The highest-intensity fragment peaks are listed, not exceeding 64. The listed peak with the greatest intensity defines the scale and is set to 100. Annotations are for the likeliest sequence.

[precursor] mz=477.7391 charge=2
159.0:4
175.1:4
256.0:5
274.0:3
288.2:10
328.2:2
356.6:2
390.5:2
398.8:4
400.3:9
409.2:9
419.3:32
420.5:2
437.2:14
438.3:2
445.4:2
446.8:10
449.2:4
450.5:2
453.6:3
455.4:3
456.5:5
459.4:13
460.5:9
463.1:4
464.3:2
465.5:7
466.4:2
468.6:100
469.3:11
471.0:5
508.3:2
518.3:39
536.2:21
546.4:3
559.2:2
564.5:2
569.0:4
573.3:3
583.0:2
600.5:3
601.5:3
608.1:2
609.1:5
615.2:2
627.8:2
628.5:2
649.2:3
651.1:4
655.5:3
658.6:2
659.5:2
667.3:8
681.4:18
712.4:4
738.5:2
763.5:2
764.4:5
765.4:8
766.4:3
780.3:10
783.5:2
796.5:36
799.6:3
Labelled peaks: [(175.1, "y1 +R"), (288.2, "y2 +L"), (419.3, "y3 +M"), (518.3, "y4 +V"), (681.4, "y5 +Y"), (796.5, "y6 +D"), (159.0, "b2 +GT"), (274.0, "b3 +D"), (437.2, "b4 +Y"), (536.2, "b5 +V"), (667.3, "b6 +M"), (780.3, "b7 +L"), (256.0, "b3-H2O"), (409.2, "a4"), (468.6, "prec-H2O 2+"), (438.3, "b4 iso1")]
Candidate: GTDYVMLR - 0.99
Molecular formula: C41H67N11O13S
Calculated mass: 953.4641 Da
Bonds covered: 6 of 7
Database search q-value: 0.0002
Species: Clostridioides difficile
Precursor neutral mass: 953.464 Da

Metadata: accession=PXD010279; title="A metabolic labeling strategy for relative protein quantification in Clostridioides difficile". Taxon: Clostridioides difficile 630. Experimental condition: strain: 630Δerm; material: cells; extract: cytosolic protein fraction; medium: brain heart infusion (BHI) complex medium; time: late exponential phase; internal standard: 15N-labelled cells grown on 15N-CDCM. Proteolysis was carried out with trypsin. The fragmentation method was CID, and the measurements were made on LTQ Orbitrap Velos. Fragment tolerance: 0.5 m/z.